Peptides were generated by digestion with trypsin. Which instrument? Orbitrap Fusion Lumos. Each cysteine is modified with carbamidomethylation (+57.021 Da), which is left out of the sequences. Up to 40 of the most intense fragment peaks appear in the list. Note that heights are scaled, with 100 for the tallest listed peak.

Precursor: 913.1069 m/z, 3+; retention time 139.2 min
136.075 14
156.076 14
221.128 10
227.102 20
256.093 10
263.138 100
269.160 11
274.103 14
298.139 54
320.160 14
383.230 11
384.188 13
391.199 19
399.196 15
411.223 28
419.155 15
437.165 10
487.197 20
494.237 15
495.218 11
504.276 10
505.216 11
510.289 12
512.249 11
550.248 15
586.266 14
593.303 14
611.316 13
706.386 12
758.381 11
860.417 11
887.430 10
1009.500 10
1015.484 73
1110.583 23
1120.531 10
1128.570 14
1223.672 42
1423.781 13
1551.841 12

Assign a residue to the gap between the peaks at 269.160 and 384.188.
The separation is 115.028, consistent with aspartate (D) at residue mass 115.027.

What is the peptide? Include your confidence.
1) DGTYILASETCAIDVLGAEFVQDIH (confident, 99%)

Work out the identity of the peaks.
y1 +H 156.076, y2 +I 269.160, y3 +D 384.188, y4 +Q 512.249, y5 +V 611.316, y6 +F 758.381, y7 +E 887.430, y9 +GA 1015.484, y10 +L 1128.570, b3 +DGT 274.103, b4 +Y 437.165, b5 +I 550.248, y4-18 494.237, y4-17 495.218, y5-18 593.303, b3-18 256.093, b4-18 419.155, immonium Y 136.075

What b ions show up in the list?
b3, b4 and b5.